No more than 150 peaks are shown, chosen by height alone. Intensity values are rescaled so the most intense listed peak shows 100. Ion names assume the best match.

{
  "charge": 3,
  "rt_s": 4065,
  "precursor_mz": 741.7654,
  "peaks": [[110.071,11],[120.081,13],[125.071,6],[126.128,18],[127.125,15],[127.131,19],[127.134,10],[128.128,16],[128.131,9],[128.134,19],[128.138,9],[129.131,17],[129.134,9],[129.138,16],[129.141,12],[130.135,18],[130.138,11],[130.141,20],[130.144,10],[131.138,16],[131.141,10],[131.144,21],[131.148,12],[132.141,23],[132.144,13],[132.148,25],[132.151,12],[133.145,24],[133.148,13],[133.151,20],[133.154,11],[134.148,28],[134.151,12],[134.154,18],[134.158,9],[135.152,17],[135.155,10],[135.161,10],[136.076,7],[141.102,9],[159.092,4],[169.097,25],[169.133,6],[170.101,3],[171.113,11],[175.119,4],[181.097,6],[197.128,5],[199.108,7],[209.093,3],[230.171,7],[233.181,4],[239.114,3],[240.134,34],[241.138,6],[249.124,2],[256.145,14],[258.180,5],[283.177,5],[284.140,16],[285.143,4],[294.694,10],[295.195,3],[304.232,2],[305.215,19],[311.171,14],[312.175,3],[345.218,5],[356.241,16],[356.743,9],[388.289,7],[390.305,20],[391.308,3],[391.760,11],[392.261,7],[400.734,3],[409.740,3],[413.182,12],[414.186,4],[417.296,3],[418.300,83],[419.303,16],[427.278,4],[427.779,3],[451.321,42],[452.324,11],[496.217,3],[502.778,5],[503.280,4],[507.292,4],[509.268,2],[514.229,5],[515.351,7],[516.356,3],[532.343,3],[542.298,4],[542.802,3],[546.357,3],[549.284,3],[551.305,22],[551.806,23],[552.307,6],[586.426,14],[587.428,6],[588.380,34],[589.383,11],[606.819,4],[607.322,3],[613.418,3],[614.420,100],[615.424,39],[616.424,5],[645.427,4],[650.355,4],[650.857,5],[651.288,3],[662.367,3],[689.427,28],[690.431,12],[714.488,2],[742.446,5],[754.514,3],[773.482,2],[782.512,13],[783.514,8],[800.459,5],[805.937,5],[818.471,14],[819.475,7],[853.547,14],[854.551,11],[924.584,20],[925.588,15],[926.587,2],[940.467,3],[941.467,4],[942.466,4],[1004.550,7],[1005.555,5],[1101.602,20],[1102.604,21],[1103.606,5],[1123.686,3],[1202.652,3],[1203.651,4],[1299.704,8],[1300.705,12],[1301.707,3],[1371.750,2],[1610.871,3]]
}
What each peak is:
451.321	y_1
588.380	y_2
294.694	y_2²⁺
689.427	y_3
345.218	y_3²⁺
818.471	y_4
409.740	y_4²⁺
1004.550	y_5
502.778	y_5²⁺
1101.602	y_6
551.305	y_6²⁺
1202.652	y_7
1299.704	y_8
650.355	y_8²⁺
418.300	b_1
515.351	b_2
614.420	b_3
782.512	b_5
853.547	b_6
924.584	b_7
800.459	y_4-H2O
400.734	y_4-H2O²⁺
542.298	y_6-H2O²⁺
390.305	a_1
586.426	a_3
754.514	a_5
141.102	internal PA-CO
169.097	internal PA
169.133	internal PV-CO
171.113	internal PT-CO
181.097	internal PT-H2O
197.128	internal PV
199.108	internal PT
239.114	internal TH
240.134	internal PAA
256.145	internal PW-CO
284.140	internal PW
311.171	internal PAAA
413.182	internal PWE
507.292	internal PVPAAA
514.229	internal TPWE
651.288	internal PWETH
110.071	Imm-H
159.092	Imm-W
305.215	whole tag
126.128	reporter
127.125	reporter
127.131	reporter
127.134	reporter
128.128	reporter
128.131	reporter
128.134	reporter
128.138	reporter
129.131	reporter
129.134	reporter
129.138	reporter
129.141	reporter
130.135	reporter
130.138	reporter
130.141	reporter
130.144	reporter
131.138	reporter
131.141	reporter
131.144	reporter
131.148	reporter
132.141	reporter
132.144	reporter
132.148	reporter
132.151	reporter
133.145	reporter
133.148	reporter
133.151	reporter
133.154	reporter
134.148	reporter
134.151	reporter
134.154	reporter
134.158	reporter
135.152	reporter
135.155	reporter
135.161	reporter
170.101	internal PA+i
241.138	internal PAA+i
285.143	internal PW+i
295.195	y_2²⁺+i
312.175	internal PAAA+i
391.308	a_1+i
414.186	internal PWE+i
419.303	b_1+i
452.324	y_1+i
503.280	y_5²⁺+i
516.356	b_2+i
542.802	y_6-H2O²⁺+i
551.806	y_6²⁺+i
552.307	y_6²⁺+2i
587.428	a_3+i
589.383	y_2+i
615.424	b_3+i
616.424	b_3+2i
650.857	y_8²⁺+i
690.431	y_3+i
783.514	b_5+i
819.475	y_4+i
854.551	b_6+i
925.588	b_7+i
926.587	b_7+2i
1005.555	y_5+i
1102.604	y_6+i
1103.606	y_6+2i
1203.651	y_7+i
1300.705	y_8+i
1301.707	y_8+2i
Peptide matches:
  (+304.21)-LPVPAAAPTPWETHK(+304.21)	very strong
Molecular formula: C92[13C]14H165N21[15N]4O26 | Calculated mass: 2222.2709 Da | Precursor error: +1.6 ppm | Bonds covered: 13 of 14 | Protein match: Transducin beta-like protein 3 (TBL3, Q12788) | Observed mass: 2222.274 Da | Residues whose order the peaks leave open: P4-A5

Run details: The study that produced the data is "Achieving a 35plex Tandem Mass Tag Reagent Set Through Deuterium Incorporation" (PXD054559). The sample material stems from Homo sapiens. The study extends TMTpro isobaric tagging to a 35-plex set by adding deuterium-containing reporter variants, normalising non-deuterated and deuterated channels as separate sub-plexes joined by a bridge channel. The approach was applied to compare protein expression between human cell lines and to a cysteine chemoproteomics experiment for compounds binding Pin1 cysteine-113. Conditions of this sample: material: cells. The digestion used trypsin. The spectra were recorded with HCD fragmentation.